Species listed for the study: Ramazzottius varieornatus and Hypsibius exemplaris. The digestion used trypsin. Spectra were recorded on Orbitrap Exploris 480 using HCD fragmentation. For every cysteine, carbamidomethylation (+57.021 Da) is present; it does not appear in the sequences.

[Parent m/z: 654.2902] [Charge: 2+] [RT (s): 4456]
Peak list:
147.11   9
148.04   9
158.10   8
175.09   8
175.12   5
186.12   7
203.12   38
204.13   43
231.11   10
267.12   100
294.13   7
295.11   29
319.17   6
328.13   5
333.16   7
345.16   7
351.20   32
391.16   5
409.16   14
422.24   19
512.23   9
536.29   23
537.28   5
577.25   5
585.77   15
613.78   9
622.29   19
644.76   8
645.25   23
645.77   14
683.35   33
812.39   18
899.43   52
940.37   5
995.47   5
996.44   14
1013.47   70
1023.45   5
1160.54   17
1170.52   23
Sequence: M(ox)FNSEFNAFGK
Reliability: 99%
Formula: C59H82N14O18S
Calculated mass: 1306.5652 Da
Error: +0.5 ppm
Backbone bonds with an ion: 10 of 10
Protein match: GST N-terminal domain-containing protein (RvY_07194, A0A1D1V3V9)
Residues: 182-192
Organism: Ramazzottius varieornatus
Order taken from the database: none
Peak labels:
  147.11 y1+
  186.12 y2-H2O+
  204.13 y2+
  231.11 b2-CH4SO+
  267.12 a2+
  295.11 b2+
  333.16 internal FNA
  345.16 b3-CH4SO+
  351.20 y3+
  409.16 b3+
  422.24 y4+
  536.29 y5+
  622.29 parent-CH4SO++
  683.35 y6+
  812.39 y7+
  899.43 y8+
  996.44 y9-NH3+
  1013.47 y9+
  1160.54 y10+